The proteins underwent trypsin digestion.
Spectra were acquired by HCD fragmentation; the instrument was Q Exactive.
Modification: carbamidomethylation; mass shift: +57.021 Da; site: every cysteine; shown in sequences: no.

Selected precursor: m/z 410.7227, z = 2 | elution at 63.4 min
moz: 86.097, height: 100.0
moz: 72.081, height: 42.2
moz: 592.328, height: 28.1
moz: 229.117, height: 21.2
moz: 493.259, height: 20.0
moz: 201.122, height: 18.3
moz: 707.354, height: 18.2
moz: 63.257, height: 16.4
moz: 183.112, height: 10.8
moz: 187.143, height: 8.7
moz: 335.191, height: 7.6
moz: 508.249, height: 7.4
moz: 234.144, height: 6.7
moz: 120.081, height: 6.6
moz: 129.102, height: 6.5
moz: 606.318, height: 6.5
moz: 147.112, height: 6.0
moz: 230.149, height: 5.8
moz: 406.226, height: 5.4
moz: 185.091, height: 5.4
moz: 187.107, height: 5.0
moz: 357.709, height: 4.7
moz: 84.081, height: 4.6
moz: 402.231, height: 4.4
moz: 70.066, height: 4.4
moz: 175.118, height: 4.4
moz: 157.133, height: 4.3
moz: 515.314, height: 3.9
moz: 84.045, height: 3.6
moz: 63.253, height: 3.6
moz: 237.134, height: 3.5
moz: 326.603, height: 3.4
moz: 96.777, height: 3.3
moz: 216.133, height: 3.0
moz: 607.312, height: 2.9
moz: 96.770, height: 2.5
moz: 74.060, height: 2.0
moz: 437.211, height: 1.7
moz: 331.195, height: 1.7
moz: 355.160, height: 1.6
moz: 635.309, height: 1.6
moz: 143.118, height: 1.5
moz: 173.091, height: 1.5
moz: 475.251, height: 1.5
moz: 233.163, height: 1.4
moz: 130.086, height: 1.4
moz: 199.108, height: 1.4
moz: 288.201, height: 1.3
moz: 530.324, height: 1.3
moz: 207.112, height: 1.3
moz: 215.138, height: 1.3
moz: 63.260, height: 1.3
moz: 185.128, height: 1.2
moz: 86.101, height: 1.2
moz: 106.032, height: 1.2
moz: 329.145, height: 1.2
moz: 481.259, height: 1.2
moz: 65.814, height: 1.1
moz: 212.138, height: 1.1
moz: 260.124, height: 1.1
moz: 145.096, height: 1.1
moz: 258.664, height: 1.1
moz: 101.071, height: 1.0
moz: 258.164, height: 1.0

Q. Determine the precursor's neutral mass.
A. 819.431 Da = 2 × (m/z − 1.00728).

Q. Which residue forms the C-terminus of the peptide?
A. That is lysine (K).

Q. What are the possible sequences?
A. LDVSATSK
Assignment confidence: confident
Other candidates: none

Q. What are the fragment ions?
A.
86.097  Imm-L/I
72.081  Imm-V
592.328  y6
229.117  b2
493.259  y5
201.122  a2
707.354  y7
335.191  y3
234.144  y2
129.102  y1-H2O
147.112  y1
406.226  y4
187.107  internal VS
84.081  Imm-K-NH3
216.133  y2-H2O
74.060  Imm-T
173.091  internal AT
475.251  y5-H2O
130.086  y1-NH3
260.124  internal SAT
145.096  internal AT-CO

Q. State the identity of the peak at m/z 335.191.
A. The peak at m/z 335.191 comes from y3, that is, the last 3 residues (TSK), charge 1+.

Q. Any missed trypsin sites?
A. No missed sites.